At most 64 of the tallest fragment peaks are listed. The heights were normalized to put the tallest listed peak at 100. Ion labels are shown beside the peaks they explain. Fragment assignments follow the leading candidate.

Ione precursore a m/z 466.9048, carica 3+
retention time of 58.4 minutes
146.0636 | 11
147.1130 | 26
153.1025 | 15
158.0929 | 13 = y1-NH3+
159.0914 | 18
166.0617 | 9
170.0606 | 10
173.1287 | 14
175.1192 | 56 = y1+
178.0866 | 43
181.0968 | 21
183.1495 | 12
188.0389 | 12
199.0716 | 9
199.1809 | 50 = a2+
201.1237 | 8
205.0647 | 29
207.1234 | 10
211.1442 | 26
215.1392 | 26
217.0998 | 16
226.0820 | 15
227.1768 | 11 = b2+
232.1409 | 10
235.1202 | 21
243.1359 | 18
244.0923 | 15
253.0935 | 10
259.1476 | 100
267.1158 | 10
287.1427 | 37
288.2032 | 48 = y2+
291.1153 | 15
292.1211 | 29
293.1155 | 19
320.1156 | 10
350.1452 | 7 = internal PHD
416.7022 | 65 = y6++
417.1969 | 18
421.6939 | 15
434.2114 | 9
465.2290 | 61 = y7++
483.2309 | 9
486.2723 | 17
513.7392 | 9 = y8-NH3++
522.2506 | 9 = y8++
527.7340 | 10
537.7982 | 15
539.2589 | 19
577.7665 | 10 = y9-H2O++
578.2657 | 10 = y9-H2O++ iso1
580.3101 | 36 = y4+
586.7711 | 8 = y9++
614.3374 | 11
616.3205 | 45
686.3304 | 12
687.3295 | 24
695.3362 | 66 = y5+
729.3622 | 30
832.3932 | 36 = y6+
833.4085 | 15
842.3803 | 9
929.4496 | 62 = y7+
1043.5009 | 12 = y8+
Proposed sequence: ILENPHDYELR [high]
Theoretical neutral mass: 1397.6939 Da
Precursor error: -1.0 ppm
Backbone bonds with an ion: 8 of 10

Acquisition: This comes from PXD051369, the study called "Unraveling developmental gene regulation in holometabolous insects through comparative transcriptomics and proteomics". Sample species: Bombyx mori. Recorded for this sample: material: whole animal; time: egg, freshly laid (white); stage: egg. Protein digestion was performed with trypsin. Peptides were fragmented with HCD and the spectra were recorded on Orbitrap Exploris 480.